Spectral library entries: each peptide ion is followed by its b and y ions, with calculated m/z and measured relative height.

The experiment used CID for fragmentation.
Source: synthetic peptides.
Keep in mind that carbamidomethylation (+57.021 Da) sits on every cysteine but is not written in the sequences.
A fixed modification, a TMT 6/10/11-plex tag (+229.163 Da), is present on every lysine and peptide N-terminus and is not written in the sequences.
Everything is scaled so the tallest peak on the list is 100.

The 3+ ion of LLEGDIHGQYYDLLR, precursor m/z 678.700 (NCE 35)
288.203 1 y2
343.254 4 b1
401.287 17 y3
456.338 3 b2
485.753 1 y7^2
504.290 25 b7^2
516.314 4 y4
532.801 15 b8^2
582.793 47 y9^2
585.381 8 b3
596.830 15 b9^2
639.336 62 y10^2
642.402 4 b4
725.360 9 y12^2
757.429 100 b5
759.893 10 b11^2
789.881 2 y13^2
817.407 11 b12^2
842.441 13 y6
870.513 30 b6
873.949 5 b13^2
970.499 7 y7
1007.572 2 b7
1027.521 45 y8
1164.580 1 y9

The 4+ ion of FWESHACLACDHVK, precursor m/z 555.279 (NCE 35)
296.492 1 y5^3
306.705 11 y3^2
364.219 2 y4^2
376.276 46 y1
377.239 12 b1
434.888 2 y9^3
444.234 21 y5^2
458.729 30 b5^2
475.344 36 y2
479.753 10 y6^2
480.574 25 y10^3
494.248 10 b6^2
509.585 100 y11^3
536.295 20 y7^2
563.318 5 b2
574.263 12 b7^2
581.924 27 b12^3
612.403 6 y3
614.947 10 b13^3
616.310 44 y8^2
630.805 11 b8^2
651.828 84 y9^2
666.324 11 b9^2
692.361 51 b3
720.358 5 y10^2
727.430 4 y4
746.339 4 b10^2
763.874 2 y11^2
779.393 22 b4
803.853 34 b11^2
828.395 4 y12^2
872.382 4 b12^2
887.461 2 y5
916.451 2 b5
958.498 2 y6
987.489 1 b6

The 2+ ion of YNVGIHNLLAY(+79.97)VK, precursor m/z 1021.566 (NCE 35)
376.276 68 y1
393.234 17 b1
457.258 2 b6^2
475.344 25 y2
507.276 40 b2
508.293 10 y6^2
514.280 6 b7^2
570.822 10 b8^2
606.345 44 b3
627.364 6 b9^2
633.844 2 y8^2
663.366 74 b4
690.386 4 y9^2
718.374 42 y3
768.431 7 y11^2
776.450 100 b5
784.397 22 b11^2
789.411 78 y4
825.453 13 y12^2
833.931 9 b12^2
902.495 69 y5
913.509 68 b6
1015.579 2 y6
1027.552 23 b7
1129.622 60 y7
1140.636 65 b8
1253.720 68 b9
1266.681 74 y8
1324.757 51 b10
1379.765 9 y9
1436.786 46 y10
1535.855 16 y11
1567.787 22 b11
1649.898 18 y12
1666.856 42 b12

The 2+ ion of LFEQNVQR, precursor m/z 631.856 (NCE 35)
303.178 4 y2
343.254 39 b1
402.246 6 y3
490.323 37 b2
516.289 9 y4
619.365 62 b3
644.347 49 y5
747.424 30 b4
773.390 31 y6
861.467 63 b5
920.458 100 y7
960.535 51 b6
1088.594 46 b7

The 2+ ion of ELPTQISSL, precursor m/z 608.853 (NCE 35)
219.134 8 y2
306.166 34 y3
359.213 3 b1
419.250 16 y4
472.297 21 b2
547.309 5 y5
569.350 2 b3
670.397 6 b4
745.409 16 y7
798.456 45 b5
858.493 2 y8
911.540 100 b6
998.572 29 b7

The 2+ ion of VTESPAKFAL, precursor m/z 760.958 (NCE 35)
329.239 23 b1
430.286 13 b2
438.281 2 y6^2
546.319 1 y8^2
559.329 42 b3
586.358 49 b7^2
596.842 6 y9^2
646.361 43 b4
659.892 89 b8^2
695.411 100 b9^2
707.465 13 y4
743.414 22 b5
778.502 5 y5
814.451 7 b6
875.555 43 y6
962.587 48 y7
1091.630 14 y8
1192.677 57 y9